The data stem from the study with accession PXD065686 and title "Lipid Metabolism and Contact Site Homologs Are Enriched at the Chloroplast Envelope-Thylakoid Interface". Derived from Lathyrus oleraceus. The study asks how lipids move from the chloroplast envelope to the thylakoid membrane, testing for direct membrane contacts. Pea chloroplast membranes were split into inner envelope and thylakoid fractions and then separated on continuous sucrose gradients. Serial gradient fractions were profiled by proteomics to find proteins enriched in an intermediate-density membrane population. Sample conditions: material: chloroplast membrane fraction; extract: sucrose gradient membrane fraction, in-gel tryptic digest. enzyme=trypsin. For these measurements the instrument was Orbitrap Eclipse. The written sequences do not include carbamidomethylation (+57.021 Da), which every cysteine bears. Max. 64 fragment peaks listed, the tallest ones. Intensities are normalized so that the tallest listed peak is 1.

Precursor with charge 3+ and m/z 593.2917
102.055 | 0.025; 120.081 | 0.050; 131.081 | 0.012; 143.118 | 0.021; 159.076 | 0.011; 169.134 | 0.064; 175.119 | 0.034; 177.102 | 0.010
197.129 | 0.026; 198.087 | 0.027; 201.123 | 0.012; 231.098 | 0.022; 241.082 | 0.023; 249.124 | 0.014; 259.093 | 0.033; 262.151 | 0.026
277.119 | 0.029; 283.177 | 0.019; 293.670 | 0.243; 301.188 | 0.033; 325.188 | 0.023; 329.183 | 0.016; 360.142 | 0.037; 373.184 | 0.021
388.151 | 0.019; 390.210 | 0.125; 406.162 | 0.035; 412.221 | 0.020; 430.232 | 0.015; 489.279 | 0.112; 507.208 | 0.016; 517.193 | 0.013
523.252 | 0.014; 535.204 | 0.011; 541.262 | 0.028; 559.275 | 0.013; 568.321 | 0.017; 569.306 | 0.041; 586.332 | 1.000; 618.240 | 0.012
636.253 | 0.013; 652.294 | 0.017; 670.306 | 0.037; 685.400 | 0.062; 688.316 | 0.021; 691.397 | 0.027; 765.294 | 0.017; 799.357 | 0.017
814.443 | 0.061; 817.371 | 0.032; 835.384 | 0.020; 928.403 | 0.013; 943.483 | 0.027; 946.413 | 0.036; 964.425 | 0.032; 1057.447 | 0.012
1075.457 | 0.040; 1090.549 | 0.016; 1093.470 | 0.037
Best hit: GTGITEEFEEVPVQSR, probability 0.99
Modifications: none
Explained intensity: 92%
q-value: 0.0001
Residues whose order the peaks leave open: G1-T2, G3-I4
Marked peaks:
  175.119 y1
  262.151 y2
  390.210 y3
  489.279 y4
  586.332 y5
  293.670 y5^2
  685.400 y6
  814.443 y7
  943.483 y8
  1090.549 y9
  159.076 b2
  329.183 b4
  430.232 b5
  559.275 b6
  688.316 b7
  835.384 b8
  964.425 b9
  1093.470 b10
  373.184 y3-17
  568.321 y5-18
  569.306 y5-17
  198.087 b3-18
  412.221 b5-18
  541.262 b6-18
  670.306 b7-18
  817.371 b8-18
  946.413 b9-18
  1075.457 b10-18
  131.081 a2
  301.188 a4
  169.134 int. VP-28
  197.129 int. VP
  231.098 int. TE
  241.082 int. EE-18
  249.124 int. EF-28
  259.093 int. EE
  277.119 int. EF
  325.188 int. PVQ
  360.142 int. TEE
  388.151 int. EEF-18
  406.162 int. EEF
  507.208 int. TEEF
  535.204 int. EEFE
  102.055 Imm-E
  120.081 Imm-F